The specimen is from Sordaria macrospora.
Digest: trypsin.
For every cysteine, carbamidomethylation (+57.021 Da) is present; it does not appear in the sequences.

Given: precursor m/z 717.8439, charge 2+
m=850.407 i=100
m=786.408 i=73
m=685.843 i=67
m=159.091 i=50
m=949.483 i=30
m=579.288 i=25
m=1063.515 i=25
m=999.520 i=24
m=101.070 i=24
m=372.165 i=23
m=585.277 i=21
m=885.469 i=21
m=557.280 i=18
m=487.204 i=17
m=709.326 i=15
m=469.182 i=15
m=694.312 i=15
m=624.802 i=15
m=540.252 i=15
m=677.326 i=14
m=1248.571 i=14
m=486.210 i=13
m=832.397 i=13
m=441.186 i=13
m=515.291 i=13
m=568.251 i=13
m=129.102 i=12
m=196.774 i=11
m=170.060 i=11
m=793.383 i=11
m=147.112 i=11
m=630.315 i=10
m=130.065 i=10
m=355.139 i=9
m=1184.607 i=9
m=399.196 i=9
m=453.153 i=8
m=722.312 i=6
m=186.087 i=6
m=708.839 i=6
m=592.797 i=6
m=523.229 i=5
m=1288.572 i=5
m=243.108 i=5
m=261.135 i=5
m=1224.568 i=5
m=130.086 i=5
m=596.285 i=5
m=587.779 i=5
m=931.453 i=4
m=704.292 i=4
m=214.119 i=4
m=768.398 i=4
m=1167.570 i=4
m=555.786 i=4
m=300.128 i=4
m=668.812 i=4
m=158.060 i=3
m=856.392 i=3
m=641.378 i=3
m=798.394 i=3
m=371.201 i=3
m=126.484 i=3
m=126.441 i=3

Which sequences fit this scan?
WGQNVGVDRM(+15.99)EK
Conf.: 99%

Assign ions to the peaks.
850.41: y_7; 786.41: y_7-CH4SO; 685.84: precursor-CH4SO 2+; 159.09: imm. W; 949.48: y_8; 579.29: y_4; 1063.52: y_9; 999.52: y_9-CH4SO; 101.07: imm. Q; 372.17: b_3; 585.28: b_5; 557.28: a_5; 709.33: precursor-NH3 2+; 469.18: b_4-NH3; 694.31: y_5; 624.80: y_11 2+; 486.21: b_4; 832.40: y_7-H2O; 515.29: y_4-CH4SO; 568.25: b_5-NH3; 129.10: y_1-H2O; 793.38: y_6; 147.11: y_1; 630.32: y_5-CH4SO; 355.14: b_3-NH3; 399.20: internal GQNV; 186.09: internal GQ; 708.84: precursor-H2O 2+; 1288.57: b_11; 243.11: internal QN; 1224.57: b_11-CH4SO; 130.09: y_1-NH3; 596.29: y_10 2+; 587.78: y_10-NH3 2+; 931.45: y_8-H2O; 214.12: internal NV; 300.13: internal GQN; 856.39: b_8; 371.20: internal VDR

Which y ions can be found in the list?
y1, y4, y5, y6, y7, y8, y9, y10 and y11.

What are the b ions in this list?
b3, b4, b5, b8 and b11.

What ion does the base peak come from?
The ion at m/z 850.407 is y_7, corresponding to the last 7 residues (GVDRMEK), charge 1+.

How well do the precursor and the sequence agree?
+0.8 ppm, based on a calculated m/z of 717.8434.